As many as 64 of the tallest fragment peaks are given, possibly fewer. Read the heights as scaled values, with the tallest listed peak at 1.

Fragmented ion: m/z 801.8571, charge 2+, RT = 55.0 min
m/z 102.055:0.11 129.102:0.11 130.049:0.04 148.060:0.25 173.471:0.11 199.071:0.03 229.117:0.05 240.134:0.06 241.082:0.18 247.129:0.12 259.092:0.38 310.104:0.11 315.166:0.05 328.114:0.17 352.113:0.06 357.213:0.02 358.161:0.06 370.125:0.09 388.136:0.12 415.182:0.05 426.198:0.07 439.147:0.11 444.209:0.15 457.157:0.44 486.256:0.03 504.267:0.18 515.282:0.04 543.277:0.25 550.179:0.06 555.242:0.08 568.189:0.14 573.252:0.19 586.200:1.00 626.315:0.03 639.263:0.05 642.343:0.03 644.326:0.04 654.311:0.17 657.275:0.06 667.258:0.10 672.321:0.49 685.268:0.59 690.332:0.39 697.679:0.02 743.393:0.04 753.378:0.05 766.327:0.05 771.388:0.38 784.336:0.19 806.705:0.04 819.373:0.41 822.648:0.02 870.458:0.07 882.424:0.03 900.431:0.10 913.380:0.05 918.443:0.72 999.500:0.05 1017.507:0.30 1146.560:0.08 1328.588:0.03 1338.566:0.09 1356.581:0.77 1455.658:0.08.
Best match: [Gln->pyro-Glu]-QSEEEVVEGEKEVE
Confidence: 99%
Theoretical neutral mass: 1601.6944 Da
Error: +3.2 ppm
Bond coverage: 10 of 13
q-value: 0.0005
Organism: Homo sapiens
Neutral mass: 1601.700 Da
Residues the ladder does not order: Q1-S2, G9-E10, K11-E12
Marked peaks: imm E = 102.055 | y1-H2O = 130.049 | y1 = 148.060 | b2 = 199.071 | y2-H2O = 229.117 | int(EE-H2O) = 241.082 | y2 = 247.129 | int(EE) = 259.092 | b3-H2O = 310.104 | int(GEK) = 315.166 | b3 = 328.114 | int(KEV) = 357.213 | y3-H2O = 358.161 | int(EEE-H2O) = 370.125 | int(EEE) = 388.136 | int(VEGE) = 415.182 | b4-H2O = 439.147 | int(EGEK) = 444.209 | b4 = 457.157 | y4-H2O = 486.256 | y4 = 504.267 | b5-H2O = 568.189 | b5 = 586.200 | a6 = 657.275 | b6-H2O = 667.258 | y6-H2O = 672.321 | b6 = 685.268 | y6 = 690.332 | b7-H2O = 766.327 | b7 = 784.336 | y7 = 819.373 | y8-H2O = 900.431 | b8 = 913.380 | y8 = 918.443 | y9-H2O = 999.500 | y9 = 1017.507 | y10 = 1146.560 | a12 = 1328.588 | b12-H2O = 1338.566 | b12 = 1356.581 | b13 = 1455.658

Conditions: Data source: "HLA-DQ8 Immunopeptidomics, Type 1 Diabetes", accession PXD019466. organism=Homo sapiens. The sample: material: B lymphoblastoid cells (EBV-transformed), HLA-DQ8 immunopurified peptides; extract: anti-HLA-DQ immunoaffinity, acid elution. Prep note: protease digestion skipped. Measured on Orbitrap Fusion.